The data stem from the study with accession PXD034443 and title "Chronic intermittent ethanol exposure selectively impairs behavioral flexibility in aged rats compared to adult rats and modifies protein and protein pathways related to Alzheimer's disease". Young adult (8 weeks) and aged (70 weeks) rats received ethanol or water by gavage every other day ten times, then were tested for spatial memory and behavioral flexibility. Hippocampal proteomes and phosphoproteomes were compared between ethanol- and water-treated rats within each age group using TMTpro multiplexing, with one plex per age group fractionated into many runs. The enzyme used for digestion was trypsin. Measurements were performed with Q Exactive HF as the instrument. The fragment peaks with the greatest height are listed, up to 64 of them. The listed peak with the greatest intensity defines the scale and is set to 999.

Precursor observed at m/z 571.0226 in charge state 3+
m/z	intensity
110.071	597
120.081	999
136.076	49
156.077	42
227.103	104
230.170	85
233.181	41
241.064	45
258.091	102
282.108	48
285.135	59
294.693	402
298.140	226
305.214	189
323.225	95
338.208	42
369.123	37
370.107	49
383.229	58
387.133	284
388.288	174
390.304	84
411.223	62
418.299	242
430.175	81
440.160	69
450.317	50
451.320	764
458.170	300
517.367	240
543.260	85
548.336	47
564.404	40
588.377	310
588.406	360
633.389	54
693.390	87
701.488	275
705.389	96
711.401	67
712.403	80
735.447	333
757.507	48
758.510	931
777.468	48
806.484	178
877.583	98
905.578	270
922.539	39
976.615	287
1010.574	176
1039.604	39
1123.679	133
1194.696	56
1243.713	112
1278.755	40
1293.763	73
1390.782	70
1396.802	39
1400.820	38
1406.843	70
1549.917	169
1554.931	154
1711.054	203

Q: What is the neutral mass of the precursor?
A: The expression (m/z − 1.00728) × 3 evaluates to 1710.046 Da.

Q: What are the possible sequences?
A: (tmtpro)-IVALGFAFHK(tmtpro), 99%

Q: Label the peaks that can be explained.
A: immonium F = 120.081 | b5 = 758.510 | y1 = 451.320 | immonium H = 110.071 | y2^2 = 294.693 | b3 = 588.406 | y3 = 735.447 | y2 = 588.377 | b7 = 976.615 | b4 = 701.488 | b6 = 905.578 | b1 = 418.299 | b2 = 517.367 | parent = 1711.054 | intact tag = 305.214 | y4 = 806.484 | y6 = 1010.574 | b8 = 1123.679 | a6 = 877.583 | a1 = 390.304 | y9 = 1293.763 | int FH = 285.135 | y8 = 1194.696

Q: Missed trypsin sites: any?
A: Zero.

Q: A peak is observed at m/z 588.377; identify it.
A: That peak, m/z 588.377, is y2: the last 2 residues (HK), charge 1+.